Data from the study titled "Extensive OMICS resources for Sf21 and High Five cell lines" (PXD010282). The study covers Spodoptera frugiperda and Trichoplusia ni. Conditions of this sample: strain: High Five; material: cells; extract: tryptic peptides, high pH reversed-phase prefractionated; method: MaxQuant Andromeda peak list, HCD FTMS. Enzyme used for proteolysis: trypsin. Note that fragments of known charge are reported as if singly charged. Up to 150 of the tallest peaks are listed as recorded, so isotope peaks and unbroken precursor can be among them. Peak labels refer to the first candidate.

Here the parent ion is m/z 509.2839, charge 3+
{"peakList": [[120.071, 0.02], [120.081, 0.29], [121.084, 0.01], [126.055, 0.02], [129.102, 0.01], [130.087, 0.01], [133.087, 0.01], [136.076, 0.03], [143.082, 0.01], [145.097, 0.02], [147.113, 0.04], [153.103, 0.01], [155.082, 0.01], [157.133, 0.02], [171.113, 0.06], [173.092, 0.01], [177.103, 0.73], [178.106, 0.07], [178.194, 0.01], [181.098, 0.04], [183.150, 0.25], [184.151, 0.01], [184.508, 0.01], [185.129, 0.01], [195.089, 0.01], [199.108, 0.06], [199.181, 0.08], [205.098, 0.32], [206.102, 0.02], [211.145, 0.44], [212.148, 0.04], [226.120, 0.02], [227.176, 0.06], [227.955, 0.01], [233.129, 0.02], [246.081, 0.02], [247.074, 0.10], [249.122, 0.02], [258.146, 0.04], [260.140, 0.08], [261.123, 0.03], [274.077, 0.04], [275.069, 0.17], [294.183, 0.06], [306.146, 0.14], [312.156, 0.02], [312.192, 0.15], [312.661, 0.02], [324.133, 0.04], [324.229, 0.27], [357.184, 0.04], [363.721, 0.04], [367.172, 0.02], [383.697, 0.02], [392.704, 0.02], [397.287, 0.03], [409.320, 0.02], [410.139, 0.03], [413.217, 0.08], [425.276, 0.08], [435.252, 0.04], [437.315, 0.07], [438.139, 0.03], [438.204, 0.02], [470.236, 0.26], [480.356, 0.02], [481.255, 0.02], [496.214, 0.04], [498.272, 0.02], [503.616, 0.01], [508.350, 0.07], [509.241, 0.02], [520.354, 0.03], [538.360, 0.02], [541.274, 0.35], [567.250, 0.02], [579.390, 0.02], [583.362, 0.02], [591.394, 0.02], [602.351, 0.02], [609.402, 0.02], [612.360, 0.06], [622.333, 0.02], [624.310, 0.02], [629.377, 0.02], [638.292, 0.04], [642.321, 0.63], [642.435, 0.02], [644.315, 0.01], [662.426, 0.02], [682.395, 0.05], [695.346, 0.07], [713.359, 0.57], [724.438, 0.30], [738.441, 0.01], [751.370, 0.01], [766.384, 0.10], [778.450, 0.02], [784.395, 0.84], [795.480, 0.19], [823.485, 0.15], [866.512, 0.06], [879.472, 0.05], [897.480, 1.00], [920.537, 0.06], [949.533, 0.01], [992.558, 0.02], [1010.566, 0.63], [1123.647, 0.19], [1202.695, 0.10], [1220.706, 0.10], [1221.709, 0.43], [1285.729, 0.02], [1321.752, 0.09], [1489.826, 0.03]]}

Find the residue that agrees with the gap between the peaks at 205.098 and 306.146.
A difference of 101.048 is observed; it matches threonine (T), residue mass 101.048.

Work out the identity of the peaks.
y(1) +K 147.11, y(3) +HE 413.22, y(4) +G 470.24, y(5) +A 541.27, y(6) +T 642.32, y(7) +A 713.36, y(7)²⁺ 357.18, y(8) +A 784.40, y(8)²⁺ 392.70, y(9) +L 897.48, y(10) +I 1010.57, y(11) +L 1123.65, y(12) +P 1220.71, y(13) +T 1321.75, b(2) +GF 205.10, b(3) +T 306.15, y(1)-H2O 129.10, y(1)-NH3 130.09, y(2)-H2O 258.15, y(6)-H2O 624.31, y(6)-H2O²⁺ 312.66, y(7)-H2O 695.35, y(8)-H2O 766.38, y(8)-H2O²⁺ 383.70, y(9)-H2O 879.47, y(10)-H2O 992.56, y(12)-H2O 1202.70, b(5)-H2O 498.27, b(7)-H2O 724.44, b(8)-H2O 795.48, b(9)-H2O 866.51, a(2) 177.10, precursor-NH3³⁺ 503.62, internal-AA 143.08, internal-AT-CO 145.10, internal-AT-H2O 155.08, internal-LA-CO 157.13, internal-TP-CO 171.11, internal-AT 173.09, internal-TP-H2O 181.10, internal-PL-CO 183.15, internal-LA 185.13, internal-GH 195.09, internal-TP 199.11, internal-LI-CO 199.18, internal-PL 211.15, internal-LI 227.18, internal-FT 249.12, internal-TPL-H2O 294.18, internal-TPL 312.19, internal-GHE 324.13, internal-PLI 324.23, internal-TAGH 367.17, internal-TPLI 425.28, internal-PLIL 437.32, internal-PLILA 508.35, internal-PLILAA 579.39, Imm-F 120.08, Imm-F M+1 121.08, a(2) M+1 178.11, internal-PL-CO M+1 184.15, b(2) M+1 206.10, internal-PL M+1 212.15

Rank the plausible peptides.
GFTPLILAATAGHEK - almost certain, 99%